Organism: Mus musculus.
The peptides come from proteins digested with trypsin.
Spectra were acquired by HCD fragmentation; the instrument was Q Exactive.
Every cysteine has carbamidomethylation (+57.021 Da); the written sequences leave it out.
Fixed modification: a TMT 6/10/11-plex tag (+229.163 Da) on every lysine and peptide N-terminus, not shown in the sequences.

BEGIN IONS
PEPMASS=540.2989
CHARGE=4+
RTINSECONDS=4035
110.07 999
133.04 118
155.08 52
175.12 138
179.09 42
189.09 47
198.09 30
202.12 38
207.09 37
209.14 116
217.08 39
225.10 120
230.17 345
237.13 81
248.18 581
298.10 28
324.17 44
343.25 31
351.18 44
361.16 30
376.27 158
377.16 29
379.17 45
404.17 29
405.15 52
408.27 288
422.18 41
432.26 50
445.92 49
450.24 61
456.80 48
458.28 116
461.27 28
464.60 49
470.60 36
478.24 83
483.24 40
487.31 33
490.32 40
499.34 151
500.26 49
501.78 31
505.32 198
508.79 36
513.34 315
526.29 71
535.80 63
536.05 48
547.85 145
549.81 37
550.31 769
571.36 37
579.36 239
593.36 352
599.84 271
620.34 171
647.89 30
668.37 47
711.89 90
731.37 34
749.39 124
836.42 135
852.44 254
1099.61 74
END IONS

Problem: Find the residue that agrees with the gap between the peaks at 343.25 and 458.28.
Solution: With a residue mass of 115.03, aspartate (D) matches the gap of 115.03.

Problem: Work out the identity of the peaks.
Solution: y1+ 376.27 | y2+ 505.32 | y3+ 620.34 | y4+ 749.39 | y5+ 836.42 | b1+ 343.25 | b2+ 458.28 | b3++ 408.27 | b4++ 456.80 | b5++ 513.34 | b6++ 593.36 | b8+++ 470.60 | y2-H2O+ 487.31 | y4-H2O+ 731.37 | y6-H2O++ 478.24 | prec-H2O++++ 535.80 | prec-NH3++++ 536.05 | int(SE-CO) 189.09 | int(HS-H2O) 207.09 | int(SE) 217.08 | int(HS) 225.10 | int(CH) 298.10 | Imm-H 110.07 | Imm-C(cam) 133.04 | intact tag 230.17

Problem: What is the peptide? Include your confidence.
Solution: IDKPLCHSEDEK
Conf.: near certain, 99%